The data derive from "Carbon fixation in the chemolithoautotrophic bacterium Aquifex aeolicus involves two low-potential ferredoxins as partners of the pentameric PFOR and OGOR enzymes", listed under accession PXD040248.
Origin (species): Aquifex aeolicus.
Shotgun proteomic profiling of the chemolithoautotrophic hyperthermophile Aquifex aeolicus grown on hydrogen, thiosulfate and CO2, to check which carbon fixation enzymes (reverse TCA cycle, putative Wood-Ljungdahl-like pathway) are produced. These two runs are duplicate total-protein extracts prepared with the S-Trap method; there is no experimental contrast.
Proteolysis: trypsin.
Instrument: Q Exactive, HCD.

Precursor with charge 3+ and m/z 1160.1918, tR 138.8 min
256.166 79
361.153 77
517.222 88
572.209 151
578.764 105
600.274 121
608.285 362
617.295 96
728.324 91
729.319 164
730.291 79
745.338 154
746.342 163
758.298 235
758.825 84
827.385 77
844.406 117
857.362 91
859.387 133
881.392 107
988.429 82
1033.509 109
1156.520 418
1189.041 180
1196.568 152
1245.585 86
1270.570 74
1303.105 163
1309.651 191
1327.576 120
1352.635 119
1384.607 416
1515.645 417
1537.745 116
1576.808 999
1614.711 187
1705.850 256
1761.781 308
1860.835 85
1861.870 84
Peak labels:
y5	608.285
y6	745.338
y7	859.387
y8	988.429
y10	1156.520
y10++	578.764
y11	1270.570
y12	1327.576
y13	1384.607
y14	1515.645
y15	1614.711
y16	1761.781
y16++	881.392
y17	1860.835
y22++	1189.041
y23++	1245.585
y24++	1303.105
y25++	1352.635
b4	361.153
y6-NH3	728.324
b6-NH3	572.209
b7-NH3	758.298
b8-NH3	857.362
Proposed sequence: GAMTNNWVDISNSDLVFVMGGNPAENHPC[+57.0215]GFK, 0.99
Mods: carbamidomethylation on C29; Precursor error: -0.1 ppm; Explained intensity: 58%; Backbone bonds with an ion: 17 of 31; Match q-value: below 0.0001; Protein match: Formate dehydrogenase alpha subunit (fdoG, O67146); Protein's organism: Aquifex aeolicus; Neutral mass: 3477.554 Da; Stretches of unproven order: G1-T4, N5-W7, S11-L15, P23-A24, P28-K32